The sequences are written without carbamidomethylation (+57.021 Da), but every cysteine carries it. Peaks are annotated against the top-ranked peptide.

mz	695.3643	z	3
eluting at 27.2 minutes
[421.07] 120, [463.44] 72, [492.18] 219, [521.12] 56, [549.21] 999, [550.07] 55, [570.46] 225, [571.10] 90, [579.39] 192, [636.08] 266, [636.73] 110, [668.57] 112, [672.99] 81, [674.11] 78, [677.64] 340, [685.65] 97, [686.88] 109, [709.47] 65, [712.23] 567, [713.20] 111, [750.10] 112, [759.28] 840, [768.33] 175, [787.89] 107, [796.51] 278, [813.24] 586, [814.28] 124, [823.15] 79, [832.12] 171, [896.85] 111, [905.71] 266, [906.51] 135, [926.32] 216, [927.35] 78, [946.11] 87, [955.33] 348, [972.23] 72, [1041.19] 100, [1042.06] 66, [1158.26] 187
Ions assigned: y3+ (421.07); y4+ (492.18); b11-H2O++ (521.12); y5+ (549.21); y5+ isotope (550.07); b13++ (636.08); b14-H2O++ (677.64); b14++ (686.88); y6+ (712.23); y6+ isotope (713.20); b15-H2O++ (759.28); b15++ (768.33); b16-H2O++ (787.89); y7+ (813.24); y7+ isotope (814.28); b17-H2O++ (823.15); b17++ (832.12); b18-H2O++ (896.85); b18++ or y17-H2O++ (905.71); y8+ (926.32); y8+ isotope (927.35); b19++ (955.33); b10+ (972.23)
ID: AAITKEGSDVSVITYGAM(ox)VR
Posterior probability: 0.90
PTMs: oxidation on M18 | Elemental formula: C89H150N24O31S | Calculated monoisotopic mass: 2083.0620 Da | Precursor error: +4.4 ppm | Cleavages seen: 8 of 19 | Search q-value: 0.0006 | From protein: Pyruvate dehydrogenase E1 component beta subunit (C8U37_101218, A0A2T5IRC7) | Location: 196-215 | Taxon: Trichococcus patagoniensis | Measured neutral mass: 2083.071 Da

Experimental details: Sample source (organism): Trichococcus patagoniensis. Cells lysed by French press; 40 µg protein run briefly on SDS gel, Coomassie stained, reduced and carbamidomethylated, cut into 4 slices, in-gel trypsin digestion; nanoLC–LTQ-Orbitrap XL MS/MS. Experimental condition: strain: DSM 18806T; material: cells; treatment: growth at 0 °C; extract: French press lysate, in-gel tryptic digest; fraction: gel slice c. The enzyme used for digestion was trypsin. Peptide fragmentation: CID. The fragment scans are low resolution (about ±0.5 m/z).